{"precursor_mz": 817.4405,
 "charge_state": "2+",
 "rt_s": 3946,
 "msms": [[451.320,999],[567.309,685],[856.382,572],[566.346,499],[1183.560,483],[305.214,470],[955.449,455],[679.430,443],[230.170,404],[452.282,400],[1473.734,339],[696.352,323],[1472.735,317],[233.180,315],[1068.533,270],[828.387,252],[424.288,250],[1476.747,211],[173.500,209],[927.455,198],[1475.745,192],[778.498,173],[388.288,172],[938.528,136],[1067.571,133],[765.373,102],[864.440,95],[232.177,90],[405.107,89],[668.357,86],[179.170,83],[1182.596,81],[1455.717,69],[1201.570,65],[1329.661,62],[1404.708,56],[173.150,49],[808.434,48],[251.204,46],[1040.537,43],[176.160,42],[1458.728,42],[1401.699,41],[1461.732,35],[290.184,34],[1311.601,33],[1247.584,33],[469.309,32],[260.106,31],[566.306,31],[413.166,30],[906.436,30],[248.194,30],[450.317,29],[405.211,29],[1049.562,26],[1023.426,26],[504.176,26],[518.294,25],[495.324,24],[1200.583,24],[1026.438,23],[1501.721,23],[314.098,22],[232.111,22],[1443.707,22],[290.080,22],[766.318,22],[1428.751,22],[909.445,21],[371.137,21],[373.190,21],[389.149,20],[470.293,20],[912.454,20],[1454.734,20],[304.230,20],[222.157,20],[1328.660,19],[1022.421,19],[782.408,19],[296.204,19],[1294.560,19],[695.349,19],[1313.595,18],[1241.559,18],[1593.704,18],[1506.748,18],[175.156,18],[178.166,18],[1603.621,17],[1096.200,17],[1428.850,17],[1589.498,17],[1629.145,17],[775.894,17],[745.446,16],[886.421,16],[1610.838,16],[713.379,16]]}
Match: (+304.21)-FDEC(+57.02)VLDK(+304.21) (confidence 0.99)
Protein: NADH dehydrogenase [ubiquinone] 1 alpha subcomplex subunit 8 (Ndufa8, F7EXQ7)
Taxon: Rattus norvegicus
Order taken from the database: none
Matched peaks: 232.111: C(+57.02)V-CO internal | 260.106: C(+57.02)V internal | 290.080: EC(+57.02) internal | 305.214: tag ion | 371.137: EC(+57.02)V-H2O internal | 373.190: C(+57.02)VL internal | 389.149: EC(+57.02)V internal | 405.107: DEC(+57.02) internal | 424.288: a1 | 451.320: y1 | 452.282: b1 | 504.176: DEC(+57.02)V internal | 566.346: y2 | 567.309: b2 | 668.357: a3 | 679.430: y3 | 696.352: b3 | 778.498: y4 | 808.434: p-H2O++ | 828.387: a4 | 856.382: b4 | 927.455: a5 | 938.528: y5 | 955.449: b5 | 1040.537: a6 | 1049.562: y6-H2O | 1067.571: y6 | 1068.533: b6 | 1182.596: y7 | 1183.560: b7

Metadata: Biological source: Rattus norvegicus. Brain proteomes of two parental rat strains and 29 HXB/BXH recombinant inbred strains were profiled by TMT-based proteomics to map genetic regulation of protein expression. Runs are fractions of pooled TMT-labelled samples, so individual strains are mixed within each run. Sample conditions: material: whole brain. The digestion used trypsin. MS2 spectra: HCD, acquired on Orbitrap Fusion.